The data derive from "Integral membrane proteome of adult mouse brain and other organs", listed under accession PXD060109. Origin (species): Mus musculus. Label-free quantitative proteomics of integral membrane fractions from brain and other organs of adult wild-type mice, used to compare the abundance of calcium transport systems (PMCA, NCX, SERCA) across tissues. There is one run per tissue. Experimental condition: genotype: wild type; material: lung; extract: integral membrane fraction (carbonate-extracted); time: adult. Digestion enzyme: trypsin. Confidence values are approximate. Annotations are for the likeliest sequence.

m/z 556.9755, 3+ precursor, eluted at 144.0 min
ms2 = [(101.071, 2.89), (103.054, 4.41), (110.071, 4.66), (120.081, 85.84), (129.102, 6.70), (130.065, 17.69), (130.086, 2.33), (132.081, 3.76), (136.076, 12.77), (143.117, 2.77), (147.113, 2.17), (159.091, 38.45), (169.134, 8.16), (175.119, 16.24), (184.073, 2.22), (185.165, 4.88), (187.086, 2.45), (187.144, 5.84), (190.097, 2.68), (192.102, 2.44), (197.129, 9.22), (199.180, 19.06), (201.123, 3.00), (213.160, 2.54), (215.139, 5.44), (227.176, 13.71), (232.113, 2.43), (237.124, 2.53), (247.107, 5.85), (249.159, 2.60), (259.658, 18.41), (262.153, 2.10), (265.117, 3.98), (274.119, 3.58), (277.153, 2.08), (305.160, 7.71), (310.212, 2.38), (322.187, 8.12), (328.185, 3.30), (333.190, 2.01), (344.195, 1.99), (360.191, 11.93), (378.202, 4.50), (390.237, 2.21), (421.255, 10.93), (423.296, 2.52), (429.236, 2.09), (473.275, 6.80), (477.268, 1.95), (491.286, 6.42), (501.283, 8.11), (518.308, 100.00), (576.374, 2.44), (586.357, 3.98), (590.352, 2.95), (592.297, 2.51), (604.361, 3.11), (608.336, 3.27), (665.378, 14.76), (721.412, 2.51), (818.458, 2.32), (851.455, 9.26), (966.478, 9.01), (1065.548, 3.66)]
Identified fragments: 120.081 (F immonium), 136.076 (Y immonium), 159.091 (W immonium), 169.134 (internal-PV-CO), 175.119 (y1), 185.165 (internal-LV-CO), 187.144 (internal-TL-CO), 197.129 (internal-PV), 199.180 (a2), 213.160 (internal-LV), 215.139 (internal-TL), 227.176 (b2), 237.124 (internal-YT-CO), 247.107 (internal-YT-H2O), 249.159 (internal-LY-CO), 259.658 (y4++), 265.117 (internal-YT), 277.153 (internal-LY), 305.160 (y2-NH3), 322.187 (y2), 328.185 (internal-LVD), 333.190 (y5++), 344.195 (internal-FPV), 360.191 (internal-LYT-H2O), 378.202 (internal-LYT), 390.237 (b3), 421.255 (y3), 429.236 (internal-TLVD), 473.275 (b4-H2O), 477.268 (internal-YTLV), 491.286 (b4), 501.283 (y4-NH3), 518.308 (y4), 576.374 (a5), 586.357 (b5-H2O), 604.361 (b5), 665.378 (y5), 818.458 (b7), 851.455 (y6), 966.478 (y7), 1065.548 (y8)
Assignment: ILYTLVDWFPVFR 0.99
PTMs: none; Intensity explained: 85%; Bond coverage: 11 of 12; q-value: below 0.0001; Order not fixed by the main ion series: none